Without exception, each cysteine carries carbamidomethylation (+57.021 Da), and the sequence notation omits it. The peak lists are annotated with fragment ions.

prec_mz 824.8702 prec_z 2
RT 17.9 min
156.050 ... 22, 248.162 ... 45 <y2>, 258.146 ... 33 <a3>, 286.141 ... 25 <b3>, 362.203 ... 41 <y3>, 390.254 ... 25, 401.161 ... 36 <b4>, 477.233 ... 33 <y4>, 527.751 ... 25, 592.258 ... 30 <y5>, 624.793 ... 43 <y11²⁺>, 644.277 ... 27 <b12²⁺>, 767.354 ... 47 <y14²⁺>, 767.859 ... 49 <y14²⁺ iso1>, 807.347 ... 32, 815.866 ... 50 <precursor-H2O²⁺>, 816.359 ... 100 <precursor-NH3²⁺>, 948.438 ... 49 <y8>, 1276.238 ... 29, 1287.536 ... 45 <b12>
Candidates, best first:
#1 N[+0.9840]GLDGDKNELDDNTK (prob. 99%)
Calculated monoisotopic mass: 1647.7224 Da
Precursor error: +2.1 ppm
Share of listed intensity explained: 83%
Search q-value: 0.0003
Precursor neutral mass: 1647.726 Da
Order not fixed by the main ion series: G2-L3, G5-K7, N8-L10, T14-K15

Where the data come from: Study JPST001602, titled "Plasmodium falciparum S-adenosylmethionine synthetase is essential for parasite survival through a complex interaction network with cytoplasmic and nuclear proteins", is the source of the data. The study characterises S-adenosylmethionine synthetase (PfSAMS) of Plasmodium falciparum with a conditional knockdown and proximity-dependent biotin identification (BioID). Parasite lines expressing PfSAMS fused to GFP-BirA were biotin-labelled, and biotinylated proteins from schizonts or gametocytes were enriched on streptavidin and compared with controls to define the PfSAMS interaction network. Sample details: organism: Plasmodium falciparum; strain: NF54; extract: streptavidin pull-down of biotinylated proteins; method: nanoLC-MS/MS Orbitrap Exploris 480 DDA positive mode. The proteins underwent trypsin digestion. The peptide ions were fragmented by HCD.